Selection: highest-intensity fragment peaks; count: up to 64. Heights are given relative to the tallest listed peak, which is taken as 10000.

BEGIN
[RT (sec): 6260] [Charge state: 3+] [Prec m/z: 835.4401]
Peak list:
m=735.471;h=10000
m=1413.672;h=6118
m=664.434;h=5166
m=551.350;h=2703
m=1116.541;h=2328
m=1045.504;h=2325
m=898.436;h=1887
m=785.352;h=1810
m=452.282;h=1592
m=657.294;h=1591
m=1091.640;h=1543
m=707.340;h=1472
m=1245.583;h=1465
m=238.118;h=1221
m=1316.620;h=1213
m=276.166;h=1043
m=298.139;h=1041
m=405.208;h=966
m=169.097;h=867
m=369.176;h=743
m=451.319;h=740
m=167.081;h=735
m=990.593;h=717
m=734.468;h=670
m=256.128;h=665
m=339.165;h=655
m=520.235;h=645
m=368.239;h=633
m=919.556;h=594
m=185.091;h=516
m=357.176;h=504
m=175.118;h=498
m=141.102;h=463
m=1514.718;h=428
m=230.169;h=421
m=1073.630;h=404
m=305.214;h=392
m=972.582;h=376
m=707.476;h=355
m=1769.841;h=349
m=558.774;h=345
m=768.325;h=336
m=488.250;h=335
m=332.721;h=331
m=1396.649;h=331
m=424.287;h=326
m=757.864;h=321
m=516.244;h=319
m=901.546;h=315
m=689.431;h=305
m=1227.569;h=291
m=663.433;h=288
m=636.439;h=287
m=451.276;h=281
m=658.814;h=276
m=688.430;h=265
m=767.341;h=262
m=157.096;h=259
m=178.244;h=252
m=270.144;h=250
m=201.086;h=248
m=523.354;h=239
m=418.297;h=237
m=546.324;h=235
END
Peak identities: 735.471 is b4, 1413.672 is y12, 664.434 is b3, 551.350 is b2, 1116.541 is y9, 1045.504 is y8, 898.436 is y7, 785.352 is y6, 452.282 is b1, 657.294 is y5, 1091.640 is b8, 707.340 is y12++, 1245.583 is y10, 238.118 is internal APS-H2O, 1316.620 is y11, 276.166 is y2, 298.139 is internal PAE, 405.208 is y3, 169.097 is internal AP, 369.176 is internal PAEA, 167.081 is internal PS-H2O, 990.593 is b7, 256.128 is internal APS, 520.235 is y4, 919.556 is b6, 185.091 is internal PS, 357.176 is internal PSAT, 175.118 is y1, 141.102 is internal AP-CO, 1514.718 is y13, 1073.630 is b8-H2O, 305.214 is cleaved tag, 972.582 is b7-H2O, 707.476 is a4, 1769.841 is y16, 558.774 is y9++, 768.325 is y6-NH3, 1396.649 is y12-NH3, 424.287 is a1, 757.864 is y13++, 516.244 is internal PAEAF, 901.546 is b6-H2O, 1227.569 is y10-H2O, 636.439 is a3, 658.814 is y11++, 767.341 is y6-H2O, 157.096 is internal PS-CO, 270.144 is internal ATP, 201.086 is internal AE, 523.354 is a2
Best hit: (+304.21)-FVLAPSATPAEAFIQHDETR (firm, 99%)
Molecular formula: C107[13C]7H175N27[15N]2O34
Calculated mass: 2503.3032 Da
Mass error: -1.9 ppm
Explained intensity: 91%
Backbone bonds with an ion: 18 of 19
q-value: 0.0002
Order not fixed by the main ion series: P5-S6

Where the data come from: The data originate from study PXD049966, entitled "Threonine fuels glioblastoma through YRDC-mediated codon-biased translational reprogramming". Origin (species): Homo sapiens. Conditions of this sample: strain: GSC456; material: glioblastoma stem cells; health: glioblastoma; fraction: 04. Proteins were proteolysed with trypsin. Fragmentation was carried out by HCD, with Orbitrap Fusion Lumos as the instrument.